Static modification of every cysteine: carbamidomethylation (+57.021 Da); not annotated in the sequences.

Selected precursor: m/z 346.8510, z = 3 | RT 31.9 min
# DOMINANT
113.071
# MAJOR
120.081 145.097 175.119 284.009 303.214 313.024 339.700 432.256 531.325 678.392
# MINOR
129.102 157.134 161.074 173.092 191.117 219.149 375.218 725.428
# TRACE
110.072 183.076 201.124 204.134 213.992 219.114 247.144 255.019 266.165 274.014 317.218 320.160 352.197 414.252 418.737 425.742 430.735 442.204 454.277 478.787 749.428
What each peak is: y1+ at 175.119 | y2+ at 303.214 | y3+ at 432.256 | y4+ at 531.325 | y4++ at 266.165 | y5+ at 678.392 | y5++ at 339.700 | y6+ at 749.428 | y6++ at 375.218 | y7++ at 425.742 | a2+ at 161.074 | internal TA-CO at 145.097 | internal TA at 173.092 | internal AF-CO at 191.117 | internal AF at 219.114 | internal FV-CO at 219.149 | internal FV at 247.144 | internal TAF at 320.160 | imm(F) at 120.081
Proposed sequence: GMTAFVEKR
P(correct): 99%
Mods: none
Molecular formula: C45H75N13O13S
Precursor error: -1.6 ppm
Precursor neutral mass: 1037.531 Da

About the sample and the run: Sample: Homo sapiens. MS2 fragmentation method: HCD.